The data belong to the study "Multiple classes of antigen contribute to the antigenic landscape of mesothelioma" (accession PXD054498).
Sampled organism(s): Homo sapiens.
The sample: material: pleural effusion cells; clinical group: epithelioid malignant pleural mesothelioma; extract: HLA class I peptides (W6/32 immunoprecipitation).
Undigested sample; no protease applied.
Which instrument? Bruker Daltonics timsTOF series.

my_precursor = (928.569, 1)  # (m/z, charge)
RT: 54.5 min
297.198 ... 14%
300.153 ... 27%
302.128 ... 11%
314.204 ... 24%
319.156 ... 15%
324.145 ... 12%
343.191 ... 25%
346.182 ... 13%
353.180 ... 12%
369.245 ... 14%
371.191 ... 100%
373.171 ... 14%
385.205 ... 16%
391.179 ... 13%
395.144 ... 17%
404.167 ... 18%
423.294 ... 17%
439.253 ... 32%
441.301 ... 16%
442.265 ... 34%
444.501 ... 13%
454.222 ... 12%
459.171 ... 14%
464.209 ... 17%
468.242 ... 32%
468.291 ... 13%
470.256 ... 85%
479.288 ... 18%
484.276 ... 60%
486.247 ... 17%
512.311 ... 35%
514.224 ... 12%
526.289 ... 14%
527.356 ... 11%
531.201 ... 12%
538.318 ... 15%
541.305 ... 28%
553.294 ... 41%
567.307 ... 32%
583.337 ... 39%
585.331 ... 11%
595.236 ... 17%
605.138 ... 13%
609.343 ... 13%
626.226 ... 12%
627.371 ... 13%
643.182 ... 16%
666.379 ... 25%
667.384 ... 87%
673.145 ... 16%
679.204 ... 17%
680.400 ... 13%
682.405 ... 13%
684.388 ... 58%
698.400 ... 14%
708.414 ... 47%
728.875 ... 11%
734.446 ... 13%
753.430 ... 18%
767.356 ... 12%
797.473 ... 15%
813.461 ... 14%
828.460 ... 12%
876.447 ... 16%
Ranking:
1. LQEVLTLL	0.75
2. AEAVVLTLL	0.10
More than one sequence is compatible with the scan.
Neutral mass: 927.562 Da
Annotated peaks for the first candidate: 314.204: int(VLT) | 343.191: a3 | 371.191: b3 | 441.301: y4-18 | 442.265: a4 | 470.256: b4 | 583.337: b5 | 666.379: b6-18 | 684.388: b6 | 797.473: b7